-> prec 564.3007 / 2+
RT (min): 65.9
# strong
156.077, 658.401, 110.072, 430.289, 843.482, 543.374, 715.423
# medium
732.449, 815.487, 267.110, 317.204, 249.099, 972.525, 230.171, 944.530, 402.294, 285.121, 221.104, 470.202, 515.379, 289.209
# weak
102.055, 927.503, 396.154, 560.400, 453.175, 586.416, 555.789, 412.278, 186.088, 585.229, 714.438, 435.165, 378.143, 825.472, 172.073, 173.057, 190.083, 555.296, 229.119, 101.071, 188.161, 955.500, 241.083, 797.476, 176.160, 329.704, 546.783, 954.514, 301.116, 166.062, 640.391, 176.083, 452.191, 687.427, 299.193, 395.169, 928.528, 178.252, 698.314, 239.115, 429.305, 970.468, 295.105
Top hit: [TMT6plex]-SLLDGQEH
Confidence in the match: almost certain
Not ruled out: none
Modifications: a TMT 6/10/11-plex tag on the N-terminus; Calculated mass: 1126.5821 Da; Protein match: Riboflavin biosynthesis protein RibBA (ribBA, B8FXB5); Termini: one end was not made by the enzyme; Residues whose order the peaks leave open: none
Fragment ions:
101.071,immonium Q
102.055,immonium E
110.072,immonium H
156.077,y1
173.057,int DG
186.088,int GQ
229.119,int LD
230.171,cleaved tag
267.110,y2-H2O
285.121,y2
289.209,a1
301.116,int DGQ
317.204,b1
395.169,y3-H2O
396.154,y3-NH3
402.294,a2
412.278,b2-H2O
430.289,b2
452.191,y4-H2O
453.175,y4-NH3
470.202,y4
515.379,a3
543.374,b3
555.296,prec-H2O 2+
555.789,prec-NH3 2+
585.229,y5
640.391,b4-H2O
658.401,b4
687.427,a5
698.314,y6
715.423,b5
815.487,a6
825.472,b6-H2O
843.482,b6
944.530,a7
954.514,b7-H2O
955.500,b7-NH3
972.525,b7

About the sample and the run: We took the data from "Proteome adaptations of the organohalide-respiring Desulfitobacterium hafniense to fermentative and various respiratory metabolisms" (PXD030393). The biological source of the sample is Desulfitobacterium hafniense DCB-2. Experimental condition: strain: DCB-2; material: cells; extract: OFF-Gel peptide fraction; fraction: 01. The peptides come from proteins digested with trypsin. Tandem mass spectra were obtained on Orbitrap Fusion Lumos by means of HCD fragmentation.